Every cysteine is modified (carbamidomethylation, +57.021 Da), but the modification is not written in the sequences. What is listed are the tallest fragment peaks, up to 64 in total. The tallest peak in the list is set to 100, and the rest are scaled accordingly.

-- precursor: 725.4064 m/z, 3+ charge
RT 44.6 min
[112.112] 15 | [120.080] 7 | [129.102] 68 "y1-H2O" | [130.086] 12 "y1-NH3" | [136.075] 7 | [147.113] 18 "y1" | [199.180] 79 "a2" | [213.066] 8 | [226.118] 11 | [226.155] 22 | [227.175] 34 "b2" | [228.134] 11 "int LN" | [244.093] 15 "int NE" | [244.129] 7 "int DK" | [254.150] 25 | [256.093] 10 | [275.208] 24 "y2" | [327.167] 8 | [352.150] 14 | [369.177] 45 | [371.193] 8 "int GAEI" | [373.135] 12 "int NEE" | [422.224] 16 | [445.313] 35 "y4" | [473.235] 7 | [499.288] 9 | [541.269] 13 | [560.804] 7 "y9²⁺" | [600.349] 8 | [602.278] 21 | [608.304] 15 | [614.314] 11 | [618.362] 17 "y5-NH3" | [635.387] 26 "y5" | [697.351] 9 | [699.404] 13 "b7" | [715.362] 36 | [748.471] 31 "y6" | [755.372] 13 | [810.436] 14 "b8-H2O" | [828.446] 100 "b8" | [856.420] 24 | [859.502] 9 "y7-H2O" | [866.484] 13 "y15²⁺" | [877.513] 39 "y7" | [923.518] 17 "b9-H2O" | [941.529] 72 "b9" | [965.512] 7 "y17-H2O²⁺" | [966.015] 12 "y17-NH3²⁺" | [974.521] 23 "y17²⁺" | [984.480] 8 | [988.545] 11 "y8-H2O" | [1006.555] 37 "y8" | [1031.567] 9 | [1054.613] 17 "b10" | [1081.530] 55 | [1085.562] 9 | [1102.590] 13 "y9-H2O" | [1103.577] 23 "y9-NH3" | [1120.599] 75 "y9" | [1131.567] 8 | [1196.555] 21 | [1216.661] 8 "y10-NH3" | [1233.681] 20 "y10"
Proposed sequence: LLTDKGAEILNEEIW[Trp->Kynurenin]GLKK
Est. probability: 90%
Other possibilities: none in contention
Modifications: oxidation to kynurenine on W15; Calculated mass: 2173.1994 Da; Explained intensity: 67%; Bond coverage: 13 of 18; Source protein: Small ribosomal subunit protein bS6 (rpsF, A0A0H5BL28); Organism: Prevotella intermedia; Neutral mass: 2173.197 Da; Order not fixed by the main ion series: T3-D4, K5-A7, G16-L17

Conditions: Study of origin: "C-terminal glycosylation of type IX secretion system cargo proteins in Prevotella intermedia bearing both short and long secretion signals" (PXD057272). Source species: Prevotella intermedia ATCC 25611 = DSM 20706. Recorded for this sample: strain: ATCC 25611; medium: brain-heart infusion and tryptic soy broth with hemin, vitamin K and cysteine; time: 24 h growth. The digesting enzyme was trypsin. The spectra were recorded on Orbitrap Fusion Lumos.